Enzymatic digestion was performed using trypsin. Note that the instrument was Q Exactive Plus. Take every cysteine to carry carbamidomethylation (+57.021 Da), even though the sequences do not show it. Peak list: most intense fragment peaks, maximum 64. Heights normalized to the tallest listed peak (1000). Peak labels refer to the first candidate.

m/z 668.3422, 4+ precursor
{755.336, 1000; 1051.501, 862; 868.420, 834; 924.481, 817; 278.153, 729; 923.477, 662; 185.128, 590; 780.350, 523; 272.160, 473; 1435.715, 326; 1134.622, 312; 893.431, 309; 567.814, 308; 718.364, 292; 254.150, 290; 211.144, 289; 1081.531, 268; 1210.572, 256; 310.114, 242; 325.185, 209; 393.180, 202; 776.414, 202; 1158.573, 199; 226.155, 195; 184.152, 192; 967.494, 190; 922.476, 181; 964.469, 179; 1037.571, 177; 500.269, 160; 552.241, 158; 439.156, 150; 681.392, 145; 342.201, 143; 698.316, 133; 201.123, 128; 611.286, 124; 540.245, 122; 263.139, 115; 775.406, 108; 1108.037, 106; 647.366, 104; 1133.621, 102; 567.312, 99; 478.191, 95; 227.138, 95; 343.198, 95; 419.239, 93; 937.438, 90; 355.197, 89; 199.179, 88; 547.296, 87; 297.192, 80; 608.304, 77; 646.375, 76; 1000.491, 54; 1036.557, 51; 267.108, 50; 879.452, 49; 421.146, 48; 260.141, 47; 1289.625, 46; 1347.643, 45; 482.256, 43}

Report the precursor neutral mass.
Take the m/z, subtract 1.00728, multiply what remains by 4, and you get 2669.340 Da.

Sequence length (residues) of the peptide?
25 residues.

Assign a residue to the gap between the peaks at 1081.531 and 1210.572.
The peaks are 129.041 apart, matching glutamate (E) with residue mass 129.043.

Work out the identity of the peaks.
b2 (185.128), int LS (201.123), int PK (226.155), b3-H2O (254.150), y2-H2O (260.141), int EH (267.108), b3 (272.160), y2 (278.153), int HGD (310.114), b4-H2O (325.185), int ILD (342.201), b4 (343.198), int PKE (355.197), y3 (393.180), int EHGD (439.156), y4 (540.245), y5 (611.286), int PKENVL (681.392), y6 (698.316), y13 2+ (718.364), y7 (755.336), y8 (868.420), y17 2+ (937.438), y9 (967.494), y19 2+ (1051.501), y10 (1081.531), y20 2+ (1108.037), y11 (1210.572), y13 (1435.715)

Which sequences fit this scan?
ALSAILDIEHGDPKENVLGSAFDMK 99%